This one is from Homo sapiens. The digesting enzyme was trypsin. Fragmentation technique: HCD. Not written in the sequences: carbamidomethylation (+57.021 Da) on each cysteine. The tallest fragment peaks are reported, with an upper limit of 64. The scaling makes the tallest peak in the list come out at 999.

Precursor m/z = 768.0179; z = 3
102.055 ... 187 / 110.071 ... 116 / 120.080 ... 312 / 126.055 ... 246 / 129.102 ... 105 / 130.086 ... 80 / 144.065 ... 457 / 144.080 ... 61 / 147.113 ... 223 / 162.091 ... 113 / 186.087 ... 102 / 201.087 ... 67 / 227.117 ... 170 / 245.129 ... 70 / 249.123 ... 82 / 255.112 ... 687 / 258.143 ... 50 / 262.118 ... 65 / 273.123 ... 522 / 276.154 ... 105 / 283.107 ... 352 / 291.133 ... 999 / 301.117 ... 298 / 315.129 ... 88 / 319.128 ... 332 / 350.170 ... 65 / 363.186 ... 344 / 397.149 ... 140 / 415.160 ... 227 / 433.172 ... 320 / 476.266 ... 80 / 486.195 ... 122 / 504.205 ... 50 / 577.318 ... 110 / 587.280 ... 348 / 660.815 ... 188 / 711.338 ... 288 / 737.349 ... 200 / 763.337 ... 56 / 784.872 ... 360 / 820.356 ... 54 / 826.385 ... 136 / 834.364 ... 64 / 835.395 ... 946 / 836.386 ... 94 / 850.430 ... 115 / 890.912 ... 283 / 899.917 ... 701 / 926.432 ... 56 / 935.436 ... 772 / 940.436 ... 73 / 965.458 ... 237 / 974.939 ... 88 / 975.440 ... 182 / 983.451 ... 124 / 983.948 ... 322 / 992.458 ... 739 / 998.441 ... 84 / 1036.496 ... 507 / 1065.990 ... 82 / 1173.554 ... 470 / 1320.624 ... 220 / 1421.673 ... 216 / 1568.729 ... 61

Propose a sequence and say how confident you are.
[+42.0106]-EFNAETFTFHADICTLSEK, probability 0.99

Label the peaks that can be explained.
y1 at 147.11, y2 at 276.15, y3 at 363.19, y4 at 476.27, y5 at 577.32, y6 at 737.35, y7 at 850.43, y8 at 965.46, y9 at 1036.50, y10 at 1173.55, y10^2+ at 587.28, y11 at 1320.62, y11^2+ at 660.82, y12 at 1421.67, y12^2+ at 711.34, y13 at 1568.73, y13^2+ at 784.87, y14^2+ at 835.40, y15^2+ at 899.92, y16^2+ at 935.44, y17^2+ at 992.46, y18^2+ at 1065.99, b2 at 319.13, b3 at 433.17, b4 at 504.21, y1-18 at 129.10, y1-17 at 130.09, y2-18 at 258.14, y14-18^2+ at 826.39, y15-18^2+ at 890.91, y16-18^2+ at 926.43, y17-18^2+ at 983.45, y17-17^2+ at 983.95, b2-18 at 301.12, b3-18 at 415.16, b4-18 at 486.20, a1 at 144.07, a2 at 291.13, int(NA) at 186.09, int(AE) at 201.09, int(TF) at 249.12, int(FN) at 262.12, int(NAE) at 315.13, int(TFT) at 350.17, imm(E) at 102.06, imm(H) at 110.07, imm(F) at 120.08

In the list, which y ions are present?
y1, y2, y3, y4, y5, y6, y7, y8, y9, y10, y11, y12, y13, y14, y15, y16, y17 and y18.

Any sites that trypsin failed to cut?
No, none.

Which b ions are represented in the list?
b2, b3 and b4.